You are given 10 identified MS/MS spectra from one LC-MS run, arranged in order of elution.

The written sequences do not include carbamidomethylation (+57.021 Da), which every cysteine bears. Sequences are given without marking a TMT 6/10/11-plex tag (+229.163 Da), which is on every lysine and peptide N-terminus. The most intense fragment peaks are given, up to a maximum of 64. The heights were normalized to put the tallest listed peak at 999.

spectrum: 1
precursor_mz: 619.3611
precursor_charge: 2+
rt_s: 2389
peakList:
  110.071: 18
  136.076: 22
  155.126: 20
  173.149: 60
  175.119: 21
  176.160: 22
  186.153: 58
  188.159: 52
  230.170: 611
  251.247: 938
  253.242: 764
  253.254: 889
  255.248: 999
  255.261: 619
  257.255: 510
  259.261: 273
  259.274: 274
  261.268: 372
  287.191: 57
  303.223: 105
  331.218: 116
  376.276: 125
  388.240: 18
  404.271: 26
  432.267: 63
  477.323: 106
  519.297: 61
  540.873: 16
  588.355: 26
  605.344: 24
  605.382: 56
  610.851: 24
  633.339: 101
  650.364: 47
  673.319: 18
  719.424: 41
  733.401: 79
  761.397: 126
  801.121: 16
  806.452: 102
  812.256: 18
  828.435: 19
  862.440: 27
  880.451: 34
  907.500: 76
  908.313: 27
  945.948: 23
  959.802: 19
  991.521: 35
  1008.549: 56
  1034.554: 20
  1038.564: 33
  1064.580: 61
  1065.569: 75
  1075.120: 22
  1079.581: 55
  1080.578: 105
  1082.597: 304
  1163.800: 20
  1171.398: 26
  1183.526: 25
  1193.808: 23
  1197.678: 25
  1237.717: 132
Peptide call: TTSNQTK (90%)
Modified residues: only the fixed ones
Formula: C46[13C]8H94N12[15N]2O18
Matched intensity: 22%
Peaks accounted for: 230.170 is whole tag; 303.223 is a1; 331.218 is b1; 376.276 is y1; 404.271 is a2; 432.267 is b2; 477.323 is y2; 519.297 is b3; 588.355 is y3-NH3; 605.344 is a4; 605.382 is y3; 610.851 is parent-NH3^2+; 633.339 is b4; 719.424 is y4; 733.401 is a5; 761.397 is b5; 806.452 is y5; 862.440 is b6; 907.500 is y6; 1237.717 is parent

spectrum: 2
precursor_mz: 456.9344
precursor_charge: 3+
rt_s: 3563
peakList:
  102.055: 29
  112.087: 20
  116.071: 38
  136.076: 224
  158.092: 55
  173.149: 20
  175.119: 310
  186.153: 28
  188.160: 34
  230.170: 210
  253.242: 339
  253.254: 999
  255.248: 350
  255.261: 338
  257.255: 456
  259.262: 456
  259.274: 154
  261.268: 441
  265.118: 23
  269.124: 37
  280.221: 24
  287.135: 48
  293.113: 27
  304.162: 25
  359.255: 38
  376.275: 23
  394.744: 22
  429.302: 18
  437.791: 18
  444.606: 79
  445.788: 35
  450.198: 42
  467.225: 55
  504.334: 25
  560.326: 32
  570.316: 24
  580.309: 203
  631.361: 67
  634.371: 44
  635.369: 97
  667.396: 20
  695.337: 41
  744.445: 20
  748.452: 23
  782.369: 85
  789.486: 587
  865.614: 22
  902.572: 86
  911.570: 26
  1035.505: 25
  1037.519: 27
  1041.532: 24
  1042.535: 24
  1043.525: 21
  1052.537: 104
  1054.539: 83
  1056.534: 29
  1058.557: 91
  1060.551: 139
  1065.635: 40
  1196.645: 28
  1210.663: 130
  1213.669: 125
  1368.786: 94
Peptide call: KSDIYER (98%)
Modified residues: only the fixed ones
Formula: C55[13C]8H103N13[15N]2O18
Matched intensity: 29%
Peaks accounted for: 102.055 is immonium E; 112.087 is immonium R-NH3; 136.076 is immonium Y; 158.092 is y1-NH3; 175.119 is y1; 230.170 is whole tag; 287.135 is y2-NH3; 304.162 is y2; 450.198 is y3-NH3; 467.225 is y3; 580.309 is y4; 695.337 is y5; 782.369 is y6; 789.486 is b3; 902.572 is b4; 1065.635 is b5; 1368.786 is parent

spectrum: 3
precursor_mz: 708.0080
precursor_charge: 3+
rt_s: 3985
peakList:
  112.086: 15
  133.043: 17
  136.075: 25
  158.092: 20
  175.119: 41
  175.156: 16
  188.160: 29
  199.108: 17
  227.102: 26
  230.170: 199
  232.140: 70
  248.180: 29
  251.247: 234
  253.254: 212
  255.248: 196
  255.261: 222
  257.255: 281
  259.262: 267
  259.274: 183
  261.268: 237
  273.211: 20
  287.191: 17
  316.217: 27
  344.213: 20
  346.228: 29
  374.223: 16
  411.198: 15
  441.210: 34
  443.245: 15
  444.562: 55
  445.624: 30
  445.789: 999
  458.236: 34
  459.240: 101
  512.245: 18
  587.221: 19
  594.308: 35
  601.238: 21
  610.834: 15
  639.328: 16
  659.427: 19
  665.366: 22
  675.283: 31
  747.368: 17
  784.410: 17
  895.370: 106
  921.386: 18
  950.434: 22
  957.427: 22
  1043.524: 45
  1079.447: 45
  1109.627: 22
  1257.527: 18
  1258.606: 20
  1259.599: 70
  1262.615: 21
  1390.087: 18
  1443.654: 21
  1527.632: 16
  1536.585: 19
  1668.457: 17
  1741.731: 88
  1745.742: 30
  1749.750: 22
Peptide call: NDYKGTM[+15.9949]YGCPEGR (90%)
Modified residues: oxidation on M7
Formula: C84[13C]8H142N22[15N]2O29S2
Matched intensity: 15%
Peaks accounted for: 112.086 is immonium R-NH3; 133.043 is immonium C(cam); 136.075 is immonium Y; 158.092 is y1-NH3; 175.119 is y1; 230.170 is whole tag; 232.140 is y2; 316.217 is a1; 344.213 is b1; 441.210 is y4-NH3; 458.236 is y4; 459.240 is b2; 594.308 is a3; 601.238 is y5-NH3; 675.283 is y6; 921.386 is y8-CH4SO

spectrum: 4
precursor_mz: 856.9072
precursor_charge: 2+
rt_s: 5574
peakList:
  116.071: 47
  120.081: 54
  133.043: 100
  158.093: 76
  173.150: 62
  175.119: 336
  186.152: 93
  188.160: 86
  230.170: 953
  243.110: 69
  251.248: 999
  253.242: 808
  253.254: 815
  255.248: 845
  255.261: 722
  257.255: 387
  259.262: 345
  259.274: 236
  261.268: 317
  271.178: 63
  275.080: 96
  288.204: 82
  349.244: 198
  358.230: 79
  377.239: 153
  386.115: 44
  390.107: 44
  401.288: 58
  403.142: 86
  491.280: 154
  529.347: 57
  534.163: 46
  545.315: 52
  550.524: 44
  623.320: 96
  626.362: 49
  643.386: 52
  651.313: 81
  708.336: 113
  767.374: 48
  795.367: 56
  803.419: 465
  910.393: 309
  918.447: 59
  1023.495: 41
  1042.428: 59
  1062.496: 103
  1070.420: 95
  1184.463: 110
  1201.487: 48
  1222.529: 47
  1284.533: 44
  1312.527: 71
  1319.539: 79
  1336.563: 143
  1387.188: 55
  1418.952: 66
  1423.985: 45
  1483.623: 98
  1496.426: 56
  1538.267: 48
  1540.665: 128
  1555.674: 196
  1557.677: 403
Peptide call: FNCGSDCNQIIR (99%)
Modified residues: only the fixed ones
Formula: C67[13C]4H114N21[15N]O23S2
Matched intensity: 38%
Peaks accounted for: 120.081 is immonium F; 133.043 is immonium C(cam); 158.093 is y1-NH3; 175.119 is y1; 230.170 is whole tag; 271.178 is y2-NH3; 288.204 is y2; 349.244 is a1; 377.239 is b1; 390.107 is internal-DCN; 401.288 is y3; 403.142 is internal-CNQ; 491.280 is b2; 529.347 is y4; 623.320 is a3; 626.362 is y5-NH3; 643.386 is y5; 651.313 is b3; 708.336 is b4; 767.374 is a5; 795.367 is b5; 803.419 is y6; 910.393 is b6; 918.447 is y7; 1042.428 is a7; 1062.496 is y9; 1070.420 is b7; 1184.463 is b8; 1222.529 is y10; 1284.533 is a9; 1312.527 is b9; 1319.539 is y11-NH3; 1336.563 is y11

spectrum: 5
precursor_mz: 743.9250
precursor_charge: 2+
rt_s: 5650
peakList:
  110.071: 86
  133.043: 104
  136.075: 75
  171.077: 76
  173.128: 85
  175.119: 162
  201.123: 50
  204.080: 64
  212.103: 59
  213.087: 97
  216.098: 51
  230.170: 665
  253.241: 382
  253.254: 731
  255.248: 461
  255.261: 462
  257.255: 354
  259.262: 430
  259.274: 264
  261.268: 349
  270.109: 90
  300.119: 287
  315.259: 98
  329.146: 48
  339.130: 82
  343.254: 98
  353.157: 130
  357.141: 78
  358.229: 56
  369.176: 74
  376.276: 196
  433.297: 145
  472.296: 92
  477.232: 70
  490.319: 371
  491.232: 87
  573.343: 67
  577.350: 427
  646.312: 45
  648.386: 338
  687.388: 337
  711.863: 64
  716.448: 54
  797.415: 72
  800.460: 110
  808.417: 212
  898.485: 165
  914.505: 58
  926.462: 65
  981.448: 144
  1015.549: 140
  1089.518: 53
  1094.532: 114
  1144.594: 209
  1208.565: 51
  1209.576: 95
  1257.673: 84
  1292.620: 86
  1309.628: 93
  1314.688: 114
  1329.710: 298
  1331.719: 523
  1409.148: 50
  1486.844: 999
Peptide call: LETNPNLTTVR (90%)
Modified residues: only the fixed ones
Formula: C61[13C]4H112N17[15N]O21
Matched intensity: 27%
Peaks accounted for: 175.119 is y1; 230.170 is whole tag; 315.259 is a1; 343.254 is b1; 472.296 is b2; 573.343 is b3; 687.388 is b4; 800.460 is y7; 898.485 is b6; 914.505 is y8; 1015.549 is y9; 1144.594 is y10; 1486.844 is parent

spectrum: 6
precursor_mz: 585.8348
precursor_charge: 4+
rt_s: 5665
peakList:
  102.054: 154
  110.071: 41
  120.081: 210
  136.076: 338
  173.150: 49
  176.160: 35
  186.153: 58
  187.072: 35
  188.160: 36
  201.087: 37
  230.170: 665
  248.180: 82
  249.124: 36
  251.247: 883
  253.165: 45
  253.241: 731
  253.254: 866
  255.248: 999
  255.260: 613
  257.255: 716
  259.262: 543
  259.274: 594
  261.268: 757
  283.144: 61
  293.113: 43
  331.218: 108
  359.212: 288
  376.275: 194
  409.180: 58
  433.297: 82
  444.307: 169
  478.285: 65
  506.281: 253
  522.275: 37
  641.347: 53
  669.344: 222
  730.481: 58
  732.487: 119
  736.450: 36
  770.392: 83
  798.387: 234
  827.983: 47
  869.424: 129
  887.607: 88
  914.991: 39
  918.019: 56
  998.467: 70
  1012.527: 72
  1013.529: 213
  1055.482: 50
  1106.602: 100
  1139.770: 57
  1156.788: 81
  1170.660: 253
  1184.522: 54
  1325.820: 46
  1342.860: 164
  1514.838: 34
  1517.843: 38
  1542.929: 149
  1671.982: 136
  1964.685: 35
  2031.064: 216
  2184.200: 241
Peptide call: EFYEAEGELRPGKK (99%)
Modified residues: only the fixed ones
Formula: C98[13C]12H173N22[15N]3O30
Matched intensity: 34%
Peaks accounted for: 102.054 is immonium E; 120.081 is immonium F; 136.076 is immonium Y; 230.170 is whole tag; 331.218 is a1; 359.212 is b1; 376.275 is y1; 444.307 is y4^2+; 478.285 is a2; 506.281 is b2; 641.347 is a3; 669.344 is b3; 736.450 is y9^2+; 770.392 is a4; 798.387 is b4; 827.983 is y11-NH3^2+; 869.424 is b5; 887.607 is y4; 918.019 is y12^2+; 998.467 is b6; 1055.482 is b7; 1139.770 is y6-NH3; 1156.788 is y6; 1170.660 is parent^2+; 1184.522 is b8; 1325.820 is y8-NH3; 1342.860 is y8; 1542.929 is y10; 1671.982 is y11

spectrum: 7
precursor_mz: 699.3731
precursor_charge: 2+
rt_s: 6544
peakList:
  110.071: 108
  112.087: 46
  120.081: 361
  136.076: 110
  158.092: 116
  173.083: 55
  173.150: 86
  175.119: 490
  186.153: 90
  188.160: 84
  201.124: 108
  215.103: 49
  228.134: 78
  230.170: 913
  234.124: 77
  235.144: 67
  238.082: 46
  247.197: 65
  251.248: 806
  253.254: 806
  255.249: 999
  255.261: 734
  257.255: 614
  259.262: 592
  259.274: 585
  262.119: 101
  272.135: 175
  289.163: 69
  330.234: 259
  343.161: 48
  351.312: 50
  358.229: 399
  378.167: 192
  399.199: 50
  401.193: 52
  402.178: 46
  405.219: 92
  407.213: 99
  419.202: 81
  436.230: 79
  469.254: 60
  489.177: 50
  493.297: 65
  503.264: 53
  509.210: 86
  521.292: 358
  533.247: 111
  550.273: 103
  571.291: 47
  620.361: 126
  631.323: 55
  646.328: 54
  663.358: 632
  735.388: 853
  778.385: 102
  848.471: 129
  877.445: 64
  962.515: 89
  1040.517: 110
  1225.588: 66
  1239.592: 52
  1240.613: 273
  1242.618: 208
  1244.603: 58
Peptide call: QYVDINFNR (99%)
Modified residues: only the fixed ones
Formula: C60[13C]4H97N16[15N]O18
Matched intensity: 45%
Peaks accounted for: 112.087 is immonium R-NH3; 120.081 is immonium F; 136.076 is immonium Y; 158.092 is y1-NH3; 175.119 is y1; 230.170 is whole tag; 272.135 is y2-NH3; 289.163 is y2; 330.234 is a1; 343.161 is internal-DIN; 358.229 is b1; 378.167 is internal-YVD; 419.202 is y3-NH3; 436.230 is y3; 493.297 is a2; 521.292 is b2; 533.247 is y4-NH3; 550.273 is y4; 620.361 is b3; 646.328 is y5-NH3; 663.358 is y5; 735.388 is b4; 778.385 is y6; 848.471 is b5; 877.445 is y7; 962.515 is b6; 1040.517 is y8

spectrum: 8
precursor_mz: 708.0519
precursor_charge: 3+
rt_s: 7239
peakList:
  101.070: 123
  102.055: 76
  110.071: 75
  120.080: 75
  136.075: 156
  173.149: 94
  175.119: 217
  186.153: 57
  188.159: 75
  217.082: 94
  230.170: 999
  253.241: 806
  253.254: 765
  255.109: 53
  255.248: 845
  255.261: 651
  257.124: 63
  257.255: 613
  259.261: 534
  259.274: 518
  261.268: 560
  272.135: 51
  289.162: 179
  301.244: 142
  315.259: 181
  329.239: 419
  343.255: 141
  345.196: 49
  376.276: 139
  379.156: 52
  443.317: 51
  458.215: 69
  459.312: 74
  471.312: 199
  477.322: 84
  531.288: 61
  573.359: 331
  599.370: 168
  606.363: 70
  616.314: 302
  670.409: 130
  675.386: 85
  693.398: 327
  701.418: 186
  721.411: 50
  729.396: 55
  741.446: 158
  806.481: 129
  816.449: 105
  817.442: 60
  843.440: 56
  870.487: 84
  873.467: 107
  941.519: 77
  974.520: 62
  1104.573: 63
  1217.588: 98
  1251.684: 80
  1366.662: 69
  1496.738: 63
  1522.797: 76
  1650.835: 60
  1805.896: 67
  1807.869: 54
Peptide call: VPFQDGQSEVISETK (99%)
Modified residues: only the fixed ones
Formula: C88[13C]8H154N20[15N]2O31
Matched intensity: 28%
Peaks accounted for: 101.070 is immonium Q; 102.055 is immonium E; 120.080 is immonium F; 230.170 is whole tag; 301.244 is a1; 329.239 is b1; 376.276 is y1; 459.312 is y2-H2O; 477.322 is y2; 573.359 is b3; 606.363 is y3; 675.386 is y4-H2O; 693.398 is y4; 701.418 is b4; 806.481 is y5; 816.449 is b5; 873.467 is b6
Likely co-fragmented peptide: LQQAAEAYKELENR, charge 3, m/z 707.73; its peaks: 175.119 is y1; 289.162 is y2; 471.312 is b2; 531.288 is y4; 599.370 is b3; 670.409 is b4; 741.446 is b5; 870.487 is b6; 941.519 is b7; 1251.684 is y8; 1522.797 is y11

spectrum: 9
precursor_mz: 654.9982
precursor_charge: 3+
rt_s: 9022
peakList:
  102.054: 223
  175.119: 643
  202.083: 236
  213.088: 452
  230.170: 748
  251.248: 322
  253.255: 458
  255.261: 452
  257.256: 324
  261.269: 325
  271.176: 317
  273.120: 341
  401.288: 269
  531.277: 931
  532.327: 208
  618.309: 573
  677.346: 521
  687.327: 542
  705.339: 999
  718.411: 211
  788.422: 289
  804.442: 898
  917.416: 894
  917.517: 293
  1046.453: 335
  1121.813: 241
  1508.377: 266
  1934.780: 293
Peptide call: WDSSPDELSNAMIIR (99%)
Modified residues: only the fixed ones
Formula: C82[13C]4H136N21[15N]O28S
Matched intensity: 75%
Peaks accounted for: 102.054 is immonium E; 175.119 is y1; 202.083 is internal-SN; 213.088 is internal-PD; 230.170 is whole tag; 271.176 is y2-NH3; 273.120 is internal-SNA; 401.288 is y3; 531.277 is b2; 532.327 is y4; 618.309 is b3; 677.346 is a4; 687.327 is b4-H2O; 705.339 is b4; 804.442 is y7; 917.416 is b6; 917.517 is y8; 1046.453 is b7

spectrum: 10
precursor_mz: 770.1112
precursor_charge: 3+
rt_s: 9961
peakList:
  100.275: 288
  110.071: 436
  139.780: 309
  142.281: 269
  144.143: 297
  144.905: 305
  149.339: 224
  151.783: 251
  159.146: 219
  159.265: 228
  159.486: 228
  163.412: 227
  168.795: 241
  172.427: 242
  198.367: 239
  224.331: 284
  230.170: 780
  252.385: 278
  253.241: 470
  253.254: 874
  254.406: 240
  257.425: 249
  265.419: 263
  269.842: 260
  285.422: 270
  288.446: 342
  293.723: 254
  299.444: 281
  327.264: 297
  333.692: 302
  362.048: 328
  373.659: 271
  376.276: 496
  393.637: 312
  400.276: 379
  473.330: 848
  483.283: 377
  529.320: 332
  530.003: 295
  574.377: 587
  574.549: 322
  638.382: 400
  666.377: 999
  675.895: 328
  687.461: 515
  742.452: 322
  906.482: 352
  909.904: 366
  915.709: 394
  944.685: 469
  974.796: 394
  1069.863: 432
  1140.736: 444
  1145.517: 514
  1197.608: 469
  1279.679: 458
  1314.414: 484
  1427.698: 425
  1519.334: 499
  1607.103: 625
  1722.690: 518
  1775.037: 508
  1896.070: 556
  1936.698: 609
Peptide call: GLEHITVDDLVAEITPK (90%)
Modified residues: only the fixed ones
Formula: C98[13C]8H176N22[15N]2O32
Matched intensity: 24%
Peaks accounted for: 110.071 is immonium H; 230.170 is whole tag; 333.692 is b4^2+; 376.276 is y1; 400.276 is b2; 473.330 is y2; 529.320 is b3; 574.377 is y3; 638.382 is a4; 666.377 is b4; 687.461 is y4

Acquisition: Organism(s): Mytilus galloprovincialis. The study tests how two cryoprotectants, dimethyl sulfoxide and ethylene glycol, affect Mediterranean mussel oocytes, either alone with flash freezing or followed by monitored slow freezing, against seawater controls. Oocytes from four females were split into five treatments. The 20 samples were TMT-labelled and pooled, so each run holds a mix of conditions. Conditions of this sample: material: oocytes; multiplexed conditions: seawater control, DMSO 1.5 M, ethylene glycol 1.5 M, each cryoprotectant with flash freezing or monitored slow freezing; fraction: 4. Protein cleavage by trypsin. The measurements were made on LTQ Orbitrap Elite.